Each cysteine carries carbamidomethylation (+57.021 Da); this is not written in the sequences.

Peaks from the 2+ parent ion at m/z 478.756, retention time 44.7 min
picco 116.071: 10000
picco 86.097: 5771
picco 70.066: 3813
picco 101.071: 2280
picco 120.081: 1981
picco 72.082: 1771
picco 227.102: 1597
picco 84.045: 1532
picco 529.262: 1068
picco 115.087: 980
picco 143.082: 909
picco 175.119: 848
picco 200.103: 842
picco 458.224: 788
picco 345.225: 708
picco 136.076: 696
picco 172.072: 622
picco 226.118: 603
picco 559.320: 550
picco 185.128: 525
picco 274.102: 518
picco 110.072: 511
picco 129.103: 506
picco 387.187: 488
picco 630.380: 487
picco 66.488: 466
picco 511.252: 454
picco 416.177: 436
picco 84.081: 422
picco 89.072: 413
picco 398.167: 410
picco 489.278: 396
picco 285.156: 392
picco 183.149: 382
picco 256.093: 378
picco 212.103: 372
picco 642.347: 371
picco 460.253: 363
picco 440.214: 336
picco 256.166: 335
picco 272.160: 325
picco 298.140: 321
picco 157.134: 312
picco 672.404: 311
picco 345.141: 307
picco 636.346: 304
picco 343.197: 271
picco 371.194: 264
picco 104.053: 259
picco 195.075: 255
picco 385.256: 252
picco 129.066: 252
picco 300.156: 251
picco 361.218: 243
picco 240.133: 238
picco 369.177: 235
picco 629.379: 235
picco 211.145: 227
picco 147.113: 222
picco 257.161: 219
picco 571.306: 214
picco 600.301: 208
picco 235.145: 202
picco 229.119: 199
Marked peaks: 116.071 = y1 +P; 143.082 = b2 +AA; 256.166 = b3 +I; 371.194 = b4 +D; 458.224 = b5 +S; 529.262 = b6 +A; 642.347 = b7 +L; 226.118 = y2-H2O; 227.102 = y2-NH3; 298.140 = y3-NH3; 440.214 = b5-H2O; 511.252 = b6-H2O; 115.087 = a2; 343.197 = a4; 157.134 = internal-AI-CO; 185.128 = internal-AI; 200.103 = internal-AQ; 229.119 = internal-ID; 256.093 = internal-DSA-H2O; 272.160 = internal-SAL; 274.102 = internal-DSA; 300.156 = internal-AID; 387.187 = internal-AIDS; 70.066 = immonium P; 84.045 = immonium Q-NH3; 86.097 = immonium L/I; 101.071 = immonium Q
Candidates: {"AAIDSALAQP": "confident"}
Formula: C41H69N11O15
Bond coverage: 7 of 9
Protein: Glutathione peroxidase (MXAN_2389, Q1D9R4)
Protein positions: 187-196
Organism: Myxococcus xanthus
Residues the ladder does not order: A8-Q9

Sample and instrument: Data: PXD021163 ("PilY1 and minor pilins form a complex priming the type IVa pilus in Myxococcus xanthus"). In terms of species, the sample is from Myxococcus xanthus DK 1622. Sample conditions: strain: DK1622 derivative. Proteins were digested with trypsin. The mass spectrometer used for acquisition was Q Exactive.